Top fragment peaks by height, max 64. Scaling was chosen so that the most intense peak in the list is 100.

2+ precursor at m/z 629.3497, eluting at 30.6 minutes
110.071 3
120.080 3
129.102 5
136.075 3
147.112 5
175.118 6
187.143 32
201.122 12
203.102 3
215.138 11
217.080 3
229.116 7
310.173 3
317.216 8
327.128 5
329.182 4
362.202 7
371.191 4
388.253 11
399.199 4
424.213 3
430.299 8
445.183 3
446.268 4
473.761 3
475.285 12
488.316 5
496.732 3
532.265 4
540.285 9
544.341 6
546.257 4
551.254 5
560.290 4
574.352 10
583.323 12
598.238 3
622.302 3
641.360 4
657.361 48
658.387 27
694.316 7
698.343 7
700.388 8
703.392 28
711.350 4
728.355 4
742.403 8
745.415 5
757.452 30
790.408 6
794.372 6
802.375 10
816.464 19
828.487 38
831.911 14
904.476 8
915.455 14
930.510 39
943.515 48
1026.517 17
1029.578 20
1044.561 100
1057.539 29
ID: TLTNAVNNLGLK
Match probability: 0.90
PTMs: none | Formula: C54H96N16O18 | Monoisotopic mass: 1256.7089 Da | Precursor mass error: -19.1 ppm | Share of listed intensity explained: 23% | Backbone bonds with an ion: 8 of 11 | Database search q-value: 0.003 | Precursor neutral mass: 1256.685 Da | Order not shown by the fragments: T1-L2, T3-N4, G10-L11
Peak annotations:
m/z 129.102: y1-H2O
m/z 147.112: y1
m/z 187.143: a2
m/z 215.138: b2
m/z 317.216: y3
m/z 329.182: int. LTN
m/z 399.199: int. NAVN
m/z 430.299: y4
m/z 544.341: y5
m/z 641.360: y6-NH3
m/z 658.387: y6
m/z 757.452: y7
m/z 828.487: y8

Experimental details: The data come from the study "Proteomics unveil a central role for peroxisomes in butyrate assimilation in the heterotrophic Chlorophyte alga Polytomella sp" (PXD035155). The sample was sourced from Polytomella sp. SAG 198.80. Recorded for this sample: strain: SAG 198.80; material: cells; medium: HAP medium with acetate (1 gC/L); time: exponential growth phase. Digestion of the proteins employed trypsin. The data come from Q Exactive HF.